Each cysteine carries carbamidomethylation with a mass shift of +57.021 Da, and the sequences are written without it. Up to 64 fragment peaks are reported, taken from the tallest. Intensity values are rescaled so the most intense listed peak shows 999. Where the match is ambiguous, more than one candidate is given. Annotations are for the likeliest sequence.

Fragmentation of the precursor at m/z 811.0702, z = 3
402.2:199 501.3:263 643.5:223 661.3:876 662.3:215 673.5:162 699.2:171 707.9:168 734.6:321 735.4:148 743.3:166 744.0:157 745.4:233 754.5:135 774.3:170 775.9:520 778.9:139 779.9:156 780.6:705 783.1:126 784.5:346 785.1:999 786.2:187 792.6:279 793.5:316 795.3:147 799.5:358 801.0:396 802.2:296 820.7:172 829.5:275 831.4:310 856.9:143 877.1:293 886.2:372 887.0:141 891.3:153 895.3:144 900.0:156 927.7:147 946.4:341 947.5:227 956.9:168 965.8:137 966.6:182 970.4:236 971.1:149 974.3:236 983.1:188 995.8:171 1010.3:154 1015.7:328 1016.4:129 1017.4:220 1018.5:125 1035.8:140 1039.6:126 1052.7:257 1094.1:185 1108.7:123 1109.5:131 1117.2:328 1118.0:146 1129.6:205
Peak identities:
402.2: y3
501.3: y4
643.5: b11^2+
661.3: y5
662.3: y5 iso1
707.9: b12^2+
734.6: b13-H2O^2+
743.3: b13^2+
774.3: y6
801.0: b14^2+
829.5: b15^2+
831.4: y7
886.2: b16^2+
946.4: y8
947.5: y8 iso1
1015.7: b18^2+
1017.4: y9
1018.5: y9 iso1
Proposed sequence: TLSELVDHYNLEADGLCVNLR
ID confidence: 99%
PTMs: only the fixed ones | Precursor mass error: +1.6 ppm | Share of listed intensity explained: 33% | Cleavages seen: 8 of 20 | Residues whose order the peaks leave open: T1-L11, N19-R21

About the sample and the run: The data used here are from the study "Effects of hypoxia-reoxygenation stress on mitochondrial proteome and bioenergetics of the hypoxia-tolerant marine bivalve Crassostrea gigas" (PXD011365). The biological material was derived from Magallana gigas. Conditions of this sample: material: gill mitochondria; extract: phosphoprotein-enriched mitochondrial proteins. Digestion: trypsin. Fragments were measured at unit resolution, so match them within 0.5 m/z.